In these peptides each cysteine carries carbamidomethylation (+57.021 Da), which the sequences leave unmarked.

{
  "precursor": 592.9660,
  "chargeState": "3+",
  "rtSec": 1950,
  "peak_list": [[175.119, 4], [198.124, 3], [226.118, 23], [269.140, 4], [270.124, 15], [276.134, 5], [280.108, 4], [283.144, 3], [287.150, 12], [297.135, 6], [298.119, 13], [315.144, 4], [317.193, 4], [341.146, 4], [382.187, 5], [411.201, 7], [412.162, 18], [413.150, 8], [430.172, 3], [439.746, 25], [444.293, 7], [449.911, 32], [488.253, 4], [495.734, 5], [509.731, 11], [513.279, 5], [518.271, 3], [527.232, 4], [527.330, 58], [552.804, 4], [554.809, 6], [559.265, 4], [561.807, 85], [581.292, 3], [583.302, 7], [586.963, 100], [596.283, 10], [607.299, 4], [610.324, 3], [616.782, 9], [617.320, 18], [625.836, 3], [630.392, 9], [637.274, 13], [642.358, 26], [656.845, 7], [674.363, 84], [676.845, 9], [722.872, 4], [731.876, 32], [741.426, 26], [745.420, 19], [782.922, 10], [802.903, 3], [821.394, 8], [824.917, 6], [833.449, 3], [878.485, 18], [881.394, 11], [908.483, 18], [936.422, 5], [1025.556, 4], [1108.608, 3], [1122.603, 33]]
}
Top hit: QWDPQPFHVDPIAAR
Match probability: 99%
Modified residues: none | Elemental formula: C82H117N23O22 | Calculated monoisotopic mass: 1775.8744 Da | Bond coverage: 12 of 14 | From protein: Bifunctional aldehyde dehydrogenase/enoyl-CoA hydratase (FEAC_01770, A0A0D8FY84) | Position in protein: 33-47
Ions assigned: 175.119 [y_1], 198.124 [internal-PQ-CO], 226.118 [internal-PQ], 287.150 [a_2], 297.135 [b_2-H2O], 298.119 [b_2-NH3], 315.144 [b_2], 317.193 [y_3], 341.146 [internal-DPQ], 382.187 [internal-PFH], 412.162 [b_3-H2O], 413.150 [b_3-NH3], 430.172 [b_3], 439.746 [y_8++], 449.911 [y_12+++], 488.253 [y_13+++], 509.731 [b_8-H2O++], 513.279 [y_9++], 527.330 [y_5], 552.804 [y_10-H2O++], 559.265 [b_9-H2O++], 561.807 [y_10++], 586.963 [precursor-H2O+++], 596.283 [internal-PFHVD], 607.299 [internal-PQPFH], 616.782 [b_10-H2O++], 617.320 [y_11-NH3++], 625.836 [y_11++], 637.274 [b_5-H2O], 642.358 [y_6], 674.363 [y_12++], 722.872 [y_13-H2O++], 731.876 [y_13++], 741.426 [y_7], 824.917 [y_14++], 878.485 [y_8], 881.394 [b_7-H2O], 1025.556 [y_9], 1122.603 [y_10]
Probable second peptide in the scan: GAFYDSVGVLR, charge 2, m/z 592.31; its peaks: 276.134 [b_3], 444.293 [y_4], 630.392 [y_6], 745.420 [y_7], 908.483 [y_8]

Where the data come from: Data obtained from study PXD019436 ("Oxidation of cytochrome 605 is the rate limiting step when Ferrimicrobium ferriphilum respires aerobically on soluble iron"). The sample was sourced from Ferrimicrobium acidiphilum DSM 19497. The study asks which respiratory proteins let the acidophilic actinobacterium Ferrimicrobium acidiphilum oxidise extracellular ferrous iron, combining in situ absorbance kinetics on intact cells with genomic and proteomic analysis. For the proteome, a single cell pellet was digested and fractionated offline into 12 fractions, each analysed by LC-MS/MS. Sample details: strain: DSM 19497; material: cells. The sample was digested using trypsin. MS/MS on Orbitrap Fusion, fragmentation by HCD.